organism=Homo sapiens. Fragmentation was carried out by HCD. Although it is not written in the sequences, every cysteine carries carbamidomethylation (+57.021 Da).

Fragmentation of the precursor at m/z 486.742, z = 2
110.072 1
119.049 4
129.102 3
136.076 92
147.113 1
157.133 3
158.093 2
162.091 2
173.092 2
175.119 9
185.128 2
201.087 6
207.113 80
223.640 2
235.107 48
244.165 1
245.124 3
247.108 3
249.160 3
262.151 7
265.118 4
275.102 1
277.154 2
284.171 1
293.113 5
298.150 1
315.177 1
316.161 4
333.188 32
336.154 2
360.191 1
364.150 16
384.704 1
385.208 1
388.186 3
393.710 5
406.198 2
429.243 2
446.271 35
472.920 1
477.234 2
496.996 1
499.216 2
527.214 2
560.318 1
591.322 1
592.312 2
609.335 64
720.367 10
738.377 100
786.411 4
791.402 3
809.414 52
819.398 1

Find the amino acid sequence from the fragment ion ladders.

The precursor appears at m/z 486.742 with charge 2+; its neutral mass is 971.469 Da.

Series: y; read from: C-terminus; start: water plus a proton (19.018):
y1 175.119: +156.101 = R
y2 262.151: +87.032 = S
y3 333.188: +71.037 = A
y4 446.271: +113.083 = L/I
y5 609.335: +163.064 = Y
y6 738.377: +129.042 = E
y7 809.414: +71.037 = A
MH+ minus the last y ion: 163.06 = Y

Starting from a proton (1.007), the b series reads from the N-terminus:
b2 235.107: +234.100 = a gap consistent with A + Y, or F + S, or H + P
b3 364.150: +129.043 = E
b4 527.214: +163.064 = Y

The match is the peptide YAEYIASR. Its calculated mass is 971.471 Da. Note that the steps do not separate L from I.

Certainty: secure
Peak annotations: 175.119 y1, 262.151 y2, 333.188 y3, 446.271 y4, 223.640 y4(2+), 609.335 y5, 738.377 y6, 809.414 y7, 235.107 b2, 364.150 b3, 527.214 b4, 158.093 y1-17, 245.124 y2-17, 315.177 y3-18, 316.161 y3-17, 429.243 y4-17, 591.322 y5-18, 592.312 y5-17, 720.367 y6-18, 791.402 y7-18, 207.113 a2, 336.154 a3, 499.216 a4, 157.133 IA-28 internal, 173.092 AE-28 internal, 185.128 IA internal, 201.087 AE internal, 249.160 YI-28 internal, 265.118 EY-28 internal, 275.102 EY-18 internal, 277.154 YI internal, 293.113 EY internal, 388.186 EYI-18 internal, 406.198 EYI internal, 477.234 AEYI internal, 136.076 immonium Y